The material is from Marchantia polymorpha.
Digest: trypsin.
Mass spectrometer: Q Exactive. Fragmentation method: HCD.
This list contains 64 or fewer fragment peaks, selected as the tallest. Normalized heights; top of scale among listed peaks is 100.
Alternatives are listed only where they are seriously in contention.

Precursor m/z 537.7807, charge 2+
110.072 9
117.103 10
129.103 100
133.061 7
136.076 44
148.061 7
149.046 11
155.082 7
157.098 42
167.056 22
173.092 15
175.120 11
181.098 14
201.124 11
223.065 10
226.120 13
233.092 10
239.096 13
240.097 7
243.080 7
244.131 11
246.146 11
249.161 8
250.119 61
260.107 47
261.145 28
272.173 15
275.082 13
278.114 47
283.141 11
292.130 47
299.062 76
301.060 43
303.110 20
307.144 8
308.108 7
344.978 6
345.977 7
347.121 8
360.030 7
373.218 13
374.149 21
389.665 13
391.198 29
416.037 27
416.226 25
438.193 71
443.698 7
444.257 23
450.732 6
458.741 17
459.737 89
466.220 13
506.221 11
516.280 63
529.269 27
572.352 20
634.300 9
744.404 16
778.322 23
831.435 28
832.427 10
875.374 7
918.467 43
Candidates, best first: {"(carb)-ISSGDKATPR": "90%"}
PTMs: carbamylation on the N-terminus | Formula: C43H75N15O17 | Calculated mass: 1073.5465 Da | Precursor error: +0.3 ppm | Share of listed intensity explained: 33% | Cleavages seen: 8 of 9 | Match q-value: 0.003 | Source protein: Tubulin alpha chain (MARPO_0083s0058, A0A2R6WJR0) | Location: 36-45 | Taxon: Marchantia polymorpha | Observed mass: 1073.547 Da | Order not shown by the fragments: G4-D5
Annotated peaks:
129.103: a1+
459.737: y9++
918.467: y9+
157.098: b1+
831.435: y8+
529.269: precursor-NH3++
416.226: y8++
444.257: y4+
572.352: y5+
744.404: y7+
272.173: y2+
226.120: b2-H2O+
373.218: y3+
175.120: y1+
244.131: b2+
347.121: internal-SSGD
450.732: b9++